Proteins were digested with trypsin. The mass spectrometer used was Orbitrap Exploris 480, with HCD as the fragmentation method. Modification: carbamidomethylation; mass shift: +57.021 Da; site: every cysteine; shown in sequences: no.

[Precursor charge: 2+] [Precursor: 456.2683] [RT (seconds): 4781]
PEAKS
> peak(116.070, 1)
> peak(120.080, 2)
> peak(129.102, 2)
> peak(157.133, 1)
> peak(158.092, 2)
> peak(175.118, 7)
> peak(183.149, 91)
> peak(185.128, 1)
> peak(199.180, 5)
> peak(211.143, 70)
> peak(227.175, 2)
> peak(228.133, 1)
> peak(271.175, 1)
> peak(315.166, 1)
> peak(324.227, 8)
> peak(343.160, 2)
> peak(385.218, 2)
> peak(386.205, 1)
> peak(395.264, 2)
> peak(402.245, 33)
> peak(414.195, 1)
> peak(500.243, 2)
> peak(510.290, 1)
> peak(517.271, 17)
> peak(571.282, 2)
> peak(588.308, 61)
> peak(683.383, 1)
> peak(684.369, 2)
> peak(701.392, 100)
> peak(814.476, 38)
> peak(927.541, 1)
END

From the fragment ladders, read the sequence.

Since the precursor at m/z 456.2683 has charge 2+, its neutral mass is 910.522 Da.

From a start of water plus a proton (19.018), the y ions read from the C-terminal end:
y1 175.118: +156.100 = R
y(n) 402.245: +227.127 = possibly A + R, or L/I + N, or Q + V (order not shown)
y(n) 517.271: +115.026 = D
y(n) 588.308: +71.037 = A
y(n) 701.392: +113.084 = L/I
y(n) 814.476: +113.084 = L/I
The last y ion falls 97.05 short of MH+, which corresponds to P

The b series goes from the N-terminus, and its starting value is a proton (1.007):
b2 211.143: +210.136 = possibly L/I + P (order not shown)
b3 324.227: +113.084 = L/I
b4 395.264: +71.037 = A
b5 510.290: +115.026 = D

These steps get as far as PLLAD<gap 227.127>R, leaving the gaps open. Any L could be I.

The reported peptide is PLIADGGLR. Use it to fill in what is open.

GGL accounts for the 227.127 gap (calc. 227.127).
Its calculated mass is 910.524 Da, and the precursor gives 910.522.

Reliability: very high
Annotated peaks: 175.118: y1; 402.245: y4; 517.271: y5; 588.308: y6; 701.392: y7; 814.476: y8; 211.143: b2; 324.227: b3; 395.264: b4; 510.290: b5; 158.092: y1-17; 271.175: y2-17; 385.218: y4-17; 500.243: y5-17; 571.282: y6-17; 683.383: y7-18; 684.369: y7-17; 183.149: a2; 157.133: int IA-28; 185.128: int IA; 199.180: int LI-28; 227.175: int LI; 228.133: int GGL; 343.160: int DGGL